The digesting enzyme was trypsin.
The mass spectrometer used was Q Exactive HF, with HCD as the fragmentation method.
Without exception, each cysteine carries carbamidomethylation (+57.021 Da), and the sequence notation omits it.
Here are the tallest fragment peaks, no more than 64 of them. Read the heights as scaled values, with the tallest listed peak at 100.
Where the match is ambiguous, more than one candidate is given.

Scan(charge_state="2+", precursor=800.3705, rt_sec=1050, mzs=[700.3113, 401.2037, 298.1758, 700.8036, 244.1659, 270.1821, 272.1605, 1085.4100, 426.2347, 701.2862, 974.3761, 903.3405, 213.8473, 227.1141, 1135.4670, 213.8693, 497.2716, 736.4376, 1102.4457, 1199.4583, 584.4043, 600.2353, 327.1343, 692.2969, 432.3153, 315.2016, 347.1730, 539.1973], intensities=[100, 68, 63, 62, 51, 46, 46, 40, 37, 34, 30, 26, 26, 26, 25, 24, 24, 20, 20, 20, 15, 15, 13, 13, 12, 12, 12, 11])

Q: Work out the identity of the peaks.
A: 227.1141 y2 | 270.1821 a3 | 298.1758 b3 | 426.2347 int PK(lac)Q | 497.2716 int PK(lac)QA | 600.2353 y6 | 700.3113 y13^2+ | 701.2862 y7 | 903.3405 y9 | 974.3761 y10 | 1085.4100 y11-NH3 | 1102.4457 y11

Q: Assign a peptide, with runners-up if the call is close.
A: {"SLPK(lac)QASDTGSNDAH": "90%"}

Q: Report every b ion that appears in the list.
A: b3.

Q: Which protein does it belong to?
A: Calpastatin (CAST, P20810), residues 65 to 79.